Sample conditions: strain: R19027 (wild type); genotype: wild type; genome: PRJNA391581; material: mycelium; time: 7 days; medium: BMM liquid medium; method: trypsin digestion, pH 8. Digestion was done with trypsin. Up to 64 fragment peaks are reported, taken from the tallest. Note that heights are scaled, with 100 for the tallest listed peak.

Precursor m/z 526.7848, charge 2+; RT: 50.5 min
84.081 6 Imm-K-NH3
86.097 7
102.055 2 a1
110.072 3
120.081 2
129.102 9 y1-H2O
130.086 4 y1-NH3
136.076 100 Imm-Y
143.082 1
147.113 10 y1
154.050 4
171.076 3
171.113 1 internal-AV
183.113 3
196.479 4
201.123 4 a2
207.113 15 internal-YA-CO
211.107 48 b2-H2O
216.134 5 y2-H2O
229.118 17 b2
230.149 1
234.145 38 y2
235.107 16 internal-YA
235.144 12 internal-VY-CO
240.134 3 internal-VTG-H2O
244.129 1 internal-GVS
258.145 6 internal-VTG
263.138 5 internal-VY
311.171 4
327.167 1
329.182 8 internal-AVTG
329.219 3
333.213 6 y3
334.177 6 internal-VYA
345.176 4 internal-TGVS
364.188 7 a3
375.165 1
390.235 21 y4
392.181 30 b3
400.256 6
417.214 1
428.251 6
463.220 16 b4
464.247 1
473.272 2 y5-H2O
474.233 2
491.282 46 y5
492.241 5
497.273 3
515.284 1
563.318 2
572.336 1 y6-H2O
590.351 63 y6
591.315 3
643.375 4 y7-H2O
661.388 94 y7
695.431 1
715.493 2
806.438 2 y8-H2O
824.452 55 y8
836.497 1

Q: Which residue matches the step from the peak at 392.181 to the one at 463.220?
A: A residue mass of 71.037, that of alanine (A), matches the observed gap of 71.039.

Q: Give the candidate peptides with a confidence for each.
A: (+42.01)-SVYAVTGVSK
P(correct): 99%